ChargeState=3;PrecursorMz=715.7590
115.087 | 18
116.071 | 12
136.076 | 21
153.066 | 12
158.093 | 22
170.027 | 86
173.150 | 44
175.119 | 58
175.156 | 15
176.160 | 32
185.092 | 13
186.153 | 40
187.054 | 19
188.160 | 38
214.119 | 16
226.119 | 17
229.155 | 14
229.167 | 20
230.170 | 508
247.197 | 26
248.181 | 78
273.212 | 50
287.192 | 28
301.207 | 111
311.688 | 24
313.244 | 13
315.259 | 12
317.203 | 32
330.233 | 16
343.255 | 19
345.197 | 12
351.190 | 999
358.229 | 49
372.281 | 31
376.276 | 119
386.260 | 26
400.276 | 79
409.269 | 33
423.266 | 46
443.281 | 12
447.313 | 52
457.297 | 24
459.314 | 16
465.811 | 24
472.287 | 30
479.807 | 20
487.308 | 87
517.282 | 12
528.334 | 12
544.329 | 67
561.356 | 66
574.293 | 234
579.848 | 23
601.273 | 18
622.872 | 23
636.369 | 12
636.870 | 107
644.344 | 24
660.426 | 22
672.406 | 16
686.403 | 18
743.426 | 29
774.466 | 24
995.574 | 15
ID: [TMT6plex]-SGNK[TMT6plex]IEANVNVNAK[TMT6plex] (secure)
Mods: a TMT 6/10/11-plex tag on the N-terminus, a TMT 6/10/11-plex tag on K4 and a TMT 6/10/11-plex tag on K14 | Formula: C84[13C]12H164N23[15N]3O28 | Monoisotopic mass: 2144.2522 Da | Error: +1.4 ppm | Backbone bonds with an ion: 11 of 13 | Protein match: Rieske domain-containing protein (EMIHUDRAFT_432789, R1BIT6) | Position in protein: 154-167 | Species: Emiliania huxleyi | Observed mass: 2144.255 Da
Ions assigned:
230.170  tag ion
317.203  b1
376.276  y1
423.266  b4++
447.313  y2
479.807  b5++
544.329  b6++
561.356  y3
579.848  b7++
636.870  b8++
660.426  y4
686.403  b9++
743.426  b10++
774.466  y5

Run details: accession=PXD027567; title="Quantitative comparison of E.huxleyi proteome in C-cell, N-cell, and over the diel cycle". Sample species: Emiliania huxleyi. The protease here was trypsin. Acquired on Q Exactive HF with HCD.